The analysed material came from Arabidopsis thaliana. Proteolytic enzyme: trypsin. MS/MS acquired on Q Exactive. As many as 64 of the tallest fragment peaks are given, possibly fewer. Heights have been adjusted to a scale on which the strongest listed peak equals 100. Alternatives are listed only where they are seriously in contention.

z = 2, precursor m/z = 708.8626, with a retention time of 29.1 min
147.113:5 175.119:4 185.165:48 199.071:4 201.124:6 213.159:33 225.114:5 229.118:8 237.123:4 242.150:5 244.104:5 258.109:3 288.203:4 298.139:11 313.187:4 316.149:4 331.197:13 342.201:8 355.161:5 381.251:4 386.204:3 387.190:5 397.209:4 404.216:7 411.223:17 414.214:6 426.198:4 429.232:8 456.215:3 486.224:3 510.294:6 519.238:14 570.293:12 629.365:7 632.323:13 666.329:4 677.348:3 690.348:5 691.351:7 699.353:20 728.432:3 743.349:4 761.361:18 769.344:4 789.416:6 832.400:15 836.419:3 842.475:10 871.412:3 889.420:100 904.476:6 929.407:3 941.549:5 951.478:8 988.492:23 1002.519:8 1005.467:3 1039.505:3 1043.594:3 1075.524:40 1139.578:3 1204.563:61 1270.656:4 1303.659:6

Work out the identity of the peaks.
147.113 y1
185.165 a2
201.124 int VE-CO
213.159 b2
229.118 int VE
258.109 int QE
298.139 int VES-H2O
316.149 int VES
342.201 b3
386.204 y3-H2O
387.190 y3-NH3
404.216 y3
411.223 b4-H2O
429.232 b4
510.294 b5-H2O
519.238 y4
632.323 y5
743.349 y6-H2O
761.361 y6
832.400 y7
871.412 y8-H2O
889.420 y8
988.492 y9
1075.524 y10
1204.563 y11

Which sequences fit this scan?
IVESVGAEIDQEK
Est. probability: 0.99

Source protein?
Large ribosomal subunit protein P2v (RPP2E, Q9LUK2), residues 26 to 38; number of other genes with the same peptide: 2.